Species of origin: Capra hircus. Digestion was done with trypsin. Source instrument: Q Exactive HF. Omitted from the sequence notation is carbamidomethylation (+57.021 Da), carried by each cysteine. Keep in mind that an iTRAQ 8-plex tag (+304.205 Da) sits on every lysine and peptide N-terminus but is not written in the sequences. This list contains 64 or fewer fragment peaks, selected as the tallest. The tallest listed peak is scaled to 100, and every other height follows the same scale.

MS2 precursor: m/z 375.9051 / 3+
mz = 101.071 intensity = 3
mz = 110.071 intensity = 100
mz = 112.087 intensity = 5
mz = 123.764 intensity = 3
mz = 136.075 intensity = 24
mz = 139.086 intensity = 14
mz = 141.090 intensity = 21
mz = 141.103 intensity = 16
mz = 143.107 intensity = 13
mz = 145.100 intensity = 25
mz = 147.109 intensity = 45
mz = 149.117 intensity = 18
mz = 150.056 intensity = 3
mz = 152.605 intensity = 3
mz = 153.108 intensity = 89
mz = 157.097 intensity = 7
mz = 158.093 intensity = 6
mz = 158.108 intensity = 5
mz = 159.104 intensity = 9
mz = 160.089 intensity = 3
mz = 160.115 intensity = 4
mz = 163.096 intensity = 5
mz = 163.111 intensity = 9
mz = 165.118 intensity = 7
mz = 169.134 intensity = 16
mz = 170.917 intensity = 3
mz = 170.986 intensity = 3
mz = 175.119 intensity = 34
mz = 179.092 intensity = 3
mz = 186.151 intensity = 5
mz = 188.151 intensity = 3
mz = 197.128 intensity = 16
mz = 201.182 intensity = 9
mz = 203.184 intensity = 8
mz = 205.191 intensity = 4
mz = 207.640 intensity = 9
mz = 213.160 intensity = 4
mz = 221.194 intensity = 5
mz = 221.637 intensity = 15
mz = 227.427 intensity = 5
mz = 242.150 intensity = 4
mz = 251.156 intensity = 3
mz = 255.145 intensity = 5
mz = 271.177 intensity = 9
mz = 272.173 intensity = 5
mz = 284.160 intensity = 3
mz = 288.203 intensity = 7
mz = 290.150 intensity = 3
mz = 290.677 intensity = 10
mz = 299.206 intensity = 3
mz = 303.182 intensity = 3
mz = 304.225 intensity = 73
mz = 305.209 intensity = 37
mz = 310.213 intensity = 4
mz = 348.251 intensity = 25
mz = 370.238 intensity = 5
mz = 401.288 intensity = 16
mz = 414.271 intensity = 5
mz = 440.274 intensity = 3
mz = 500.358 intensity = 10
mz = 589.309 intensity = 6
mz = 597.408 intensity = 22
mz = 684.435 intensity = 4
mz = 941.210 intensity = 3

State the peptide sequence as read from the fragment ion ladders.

The precursor at m/z 375.9051, charge 3+, has a neutral mass of 1124.693 Da.

y series (read from the C-terminus; start 19.018, water plus a proton):
y1 175.119: +156.101 = R
y2 288.203: +113.084 = L/I
y3 401.288: +113.085 = L/I
y4 500.358: +99.070 = V
y5 597.408: +97.050 = P
y6 684.435: +87.027 = S
The whole peptide (MH+) lies 441.27 above the last y ion, matching H with the terminal +304.21

The matched sequence, HSPVLLR, has a theoretical mass of 1124.697 Da. Note that the steps do not separate L from I.

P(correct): 99%
Interpreted peaks:
110.071	imm(H)
175.119	y1
597.408	y5
401.288	y3
221.637	b1(2+)
500.358	y4
271.177	y2-17
288.203	y2
158.093	y1-17
112.087	imm(R-17)
414.271	a1
370.238	parent-17(3+)
310.213	internal-PVL
684.435	y6
284.160	internal-SPV
299.206	y5(2+)